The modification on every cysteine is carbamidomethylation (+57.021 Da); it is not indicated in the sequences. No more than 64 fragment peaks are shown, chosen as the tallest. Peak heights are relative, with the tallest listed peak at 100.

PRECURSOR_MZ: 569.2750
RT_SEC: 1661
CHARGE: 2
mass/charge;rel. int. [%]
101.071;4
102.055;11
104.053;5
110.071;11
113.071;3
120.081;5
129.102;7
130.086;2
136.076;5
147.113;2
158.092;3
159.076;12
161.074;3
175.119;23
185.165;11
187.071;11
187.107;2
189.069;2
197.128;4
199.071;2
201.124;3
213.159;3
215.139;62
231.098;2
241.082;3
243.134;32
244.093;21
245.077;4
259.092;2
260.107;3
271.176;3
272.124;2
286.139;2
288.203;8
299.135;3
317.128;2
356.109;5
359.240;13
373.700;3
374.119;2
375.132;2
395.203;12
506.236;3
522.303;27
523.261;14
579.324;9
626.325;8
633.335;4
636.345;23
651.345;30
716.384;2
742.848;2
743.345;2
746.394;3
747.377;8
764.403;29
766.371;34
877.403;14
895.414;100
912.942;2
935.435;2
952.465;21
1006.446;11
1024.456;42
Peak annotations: 175.119 [y1 +R], 288.203 [y2 +L], 359.240 [y3 +A], 522.303 [y4 +Y], 651.345 [y5 +E], 766.371 [y6 +D], 895.414 [y7 +Q(+0.98)], 1024.456 [y8 +E], 243.134 [b2 +LE], 158.092 [y1-NH3], 271.176 [y2-NH3], 633.335 [y5-H2O], 877.403 [y7-H2O], 1006.446 [y8-H2O], 215.139 [a2], 231.098 [internal EQ(+0.98)-CO], 241.082 [internal EQ(+0.98)-H2O], 245.077 [internal Q(+0.98)D], 259.092 [internal EQ(+0.98)], 356.109 [internal EQ(+0.98)D-H2O], 374.119 [internal EQ(+0.98)D], 102.055 [imm. E], 136.076 [imm. Y]
Possible peptides: {"LEQ(+0.98)DEYALR": 0.99}
Formula: C49H76N12O19 | Monoisotopic mass: 1136.5350 Da | Precursor mass error: +0.4 ppm | Organism: Homo sapiens | Stretches of unproven order: none

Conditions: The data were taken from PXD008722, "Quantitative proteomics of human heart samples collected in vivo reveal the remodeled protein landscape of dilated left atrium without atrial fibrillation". This sample is of Homo sapiens origin. Experimental condition: material: right atrium biopsy; clinical group: mitral valve regurgitation; fraction: 10. Cleavage enzyme: trypsin. Fragmentation was carried out by HCD, with Q Exactive as the instrument.